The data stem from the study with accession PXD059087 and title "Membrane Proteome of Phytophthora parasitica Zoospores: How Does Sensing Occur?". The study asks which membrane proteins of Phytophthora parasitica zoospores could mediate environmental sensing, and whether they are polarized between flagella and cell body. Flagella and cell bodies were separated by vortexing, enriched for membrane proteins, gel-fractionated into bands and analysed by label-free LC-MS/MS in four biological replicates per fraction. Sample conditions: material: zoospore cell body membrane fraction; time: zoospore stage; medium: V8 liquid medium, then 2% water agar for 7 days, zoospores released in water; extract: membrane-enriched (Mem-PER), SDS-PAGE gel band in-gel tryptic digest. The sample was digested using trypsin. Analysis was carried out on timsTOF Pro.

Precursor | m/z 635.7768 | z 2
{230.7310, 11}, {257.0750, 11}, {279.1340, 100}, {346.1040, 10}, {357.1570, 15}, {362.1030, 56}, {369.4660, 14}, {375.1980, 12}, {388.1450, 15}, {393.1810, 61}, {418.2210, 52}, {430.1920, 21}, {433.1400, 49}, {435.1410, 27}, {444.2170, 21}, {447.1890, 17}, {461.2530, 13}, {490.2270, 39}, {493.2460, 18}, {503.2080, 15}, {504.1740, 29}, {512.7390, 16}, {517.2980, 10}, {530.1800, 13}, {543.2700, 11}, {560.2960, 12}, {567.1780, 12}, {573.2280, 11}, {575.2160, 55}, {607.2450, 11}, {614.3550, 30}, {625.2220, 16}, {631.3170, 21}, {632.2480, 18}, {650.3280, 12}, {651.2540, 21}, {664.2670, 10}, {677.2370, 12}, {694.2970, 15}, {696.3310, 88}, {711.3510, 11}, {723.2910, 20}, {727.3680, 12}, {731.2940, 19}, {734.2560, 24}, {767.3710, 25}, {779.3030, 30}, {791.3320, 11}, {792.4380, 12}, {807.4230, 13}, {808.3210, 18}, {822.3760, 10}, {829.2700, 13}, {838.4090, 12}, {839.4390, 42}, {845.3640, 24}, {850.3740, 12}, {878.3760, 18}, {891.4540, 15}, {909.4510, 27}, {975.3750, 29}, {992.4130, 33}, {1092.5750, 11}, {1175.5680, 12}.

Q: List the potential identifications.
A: DDMAAAFGVNPY - 99%

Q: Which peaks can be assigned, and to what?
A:
y2	279.1340
y6	696.3310
y3	393.1810
b3	362.1030
b6	575.2160
b4	433.1400
b10	992.4130
b8	779.3030
b5	504.1740
b10-NH3	975.3750
y9	909.4510
y7	767.3710
b9	878.3760
a9	850.3740
y8	838.4090

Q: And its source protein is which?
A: Uncharacterized protein (AM587_10004340, A0A0W8CW84), residues 739 to 750 (shared; other genes: 2).

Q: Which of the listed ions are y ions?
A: y2, y3, y6, y7, y8 and y9.

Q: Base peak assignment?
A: m/z 279.1340 is identified as y2, representing the last 2 residues (PY), charge 1+.